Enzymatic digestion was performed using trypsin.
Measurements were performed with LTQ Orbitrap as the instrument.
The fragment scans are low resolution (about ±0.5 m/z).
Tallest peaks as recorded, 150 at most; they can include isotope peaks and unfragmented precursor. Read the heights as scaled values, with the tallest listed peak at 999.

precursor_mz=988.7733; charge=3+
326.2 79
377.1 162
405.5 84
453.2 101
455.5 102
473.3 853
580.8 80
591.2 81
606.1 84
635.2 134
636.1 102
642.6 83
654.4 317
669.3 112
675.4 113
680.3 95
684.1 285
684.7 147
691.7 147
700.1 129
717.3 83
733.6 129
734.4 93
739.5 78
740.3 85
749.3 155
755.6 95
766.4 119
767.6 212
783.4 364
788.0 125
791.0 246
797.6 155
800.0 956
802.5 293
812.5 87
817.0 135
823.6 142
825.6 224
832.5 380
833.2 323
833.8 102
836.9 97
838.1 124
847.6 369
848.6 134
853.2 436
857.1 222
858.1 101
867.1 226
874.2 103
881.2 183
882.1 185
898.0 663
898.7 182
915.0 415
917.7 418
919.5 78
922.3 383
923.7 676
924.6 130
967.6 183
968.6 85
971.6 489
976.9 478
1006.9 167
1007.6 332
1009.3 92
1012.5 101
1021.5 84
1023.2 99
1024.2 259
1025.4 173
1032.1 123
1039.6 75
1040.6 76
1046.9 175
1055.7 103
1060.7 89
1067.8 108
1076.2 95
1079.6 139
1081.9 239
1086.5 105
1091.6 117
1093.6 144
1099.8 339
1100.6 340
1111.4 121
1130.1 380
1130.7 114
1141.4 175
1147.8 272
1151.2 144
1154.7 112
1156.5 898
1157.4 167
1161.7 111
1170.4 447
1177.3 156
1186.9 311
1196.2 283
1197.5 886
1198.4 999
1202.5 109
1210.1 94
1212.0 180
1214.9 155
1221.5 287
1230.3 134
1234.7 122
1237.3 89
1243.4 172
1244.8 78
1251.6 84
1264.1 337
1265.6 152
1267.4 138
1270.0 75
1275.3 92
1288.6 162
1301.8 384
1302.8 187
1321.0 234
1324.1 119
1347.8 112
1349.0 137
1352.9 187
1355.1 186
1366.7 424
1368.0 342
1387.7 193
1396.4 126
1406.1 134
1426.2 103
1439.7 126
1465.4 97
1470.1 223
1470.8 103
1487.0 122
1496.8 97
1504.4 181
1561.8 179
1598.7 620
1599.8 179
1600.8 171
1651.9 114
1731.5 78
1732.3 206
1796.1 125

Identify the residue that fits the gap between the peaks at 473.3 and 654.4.
Subtraction gives 181.1, which matches the residue mass of threonine (T) with phosphorylation (181.0).

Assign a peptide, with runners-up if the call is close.
VM[Oxidation]DTIQESHDEPAEPVFAGQLT[Phospho]PGGSR (prob. 98%)

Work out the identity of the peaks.
473.3 is y5, 654.4 is y6, 767.6 is y7, 1170.4 is y11, 1366.7 is y13, 684.1 is y13 2+, 832.5 is y16 2+, 1023.2 is y19 2+, 1301.8 is b11, 1598.7 is b14, 800.0 is b14 2+, 898.0 is b16 2+, 971.6 is b17 2+, 1099.8 is b20 2+, 739.5 is y14-H2O 2+, 1039.6 is b9-H2O, 1040.6 is b9-NH3, 1197.5 is b22-H3PO4 2+, 783.4 is y16-H3PO4 2+ or y15 2+, 1251.6 is y23 2+ or y12-H2O, 1302.8 is b11 M+1, 1599.8 is b14 M+1

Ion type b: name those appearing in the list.
b11, b14, b16, b17 and b20.

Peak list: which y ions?
y5, y6, y7, y11, y13, y16 and y19.

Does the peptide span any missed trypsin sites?
The peptide contains none.

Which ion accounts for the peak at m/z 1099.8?
mz=1099.8; ion=b20 2+; description=the first 20 residues (VMDTIQESHDEPAEPVFAGQ), charge 2+